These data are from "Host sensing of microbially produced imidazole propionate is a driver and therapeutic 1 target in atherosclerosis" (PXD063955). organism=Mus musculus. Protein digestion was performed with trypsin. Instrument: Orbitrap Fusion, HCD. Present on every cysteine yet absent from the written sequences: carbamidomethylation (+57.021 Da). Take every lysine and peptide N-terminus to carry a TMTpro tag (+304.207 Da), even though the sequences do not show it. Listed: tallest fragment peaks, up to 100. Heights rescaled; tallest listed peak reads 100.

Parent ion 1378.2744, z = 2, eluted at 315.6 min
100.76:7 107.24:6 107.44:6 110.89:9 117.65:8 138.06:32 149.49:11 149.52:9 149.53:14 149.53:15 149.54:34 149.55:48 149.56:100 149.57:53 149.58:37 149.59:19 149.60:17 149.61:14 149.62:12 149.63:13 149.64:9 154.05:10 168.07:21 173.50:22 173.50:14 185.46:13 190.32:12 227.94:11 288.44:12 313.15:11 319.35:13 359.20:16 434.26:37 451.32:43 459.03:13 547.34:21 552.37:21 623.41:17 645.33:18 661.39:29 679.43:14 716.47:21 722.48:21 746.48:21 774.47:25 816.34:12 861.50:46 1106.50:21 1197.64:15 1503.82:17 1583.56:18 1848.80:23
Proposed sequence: EINLSPDSSSVIVSGLMVATK
Estimated probability: 90%
Modifications: only the fixed ones
Calculated monoisotopic mass: 2754.5334 Da
Mass error: +0.3 ppm
Bonds covered: 9 of 20
Protein: Fibronectin (Fn1, P11276)
Residues: 1857-1877
Neutral mass: 2754.534 Da
Stretches of unproven order: P6-M17
Peak assignments: 451.32 [y1+] | 552.37 [y2+] | 623.41 [y3+] | 722.48 [y4+] | 434.26 [b1+] | 547.34 [b2+] | 661.39 [b3+] | 774.47 [b4+] | 861.50 [b5+] | 746.48 [a4+]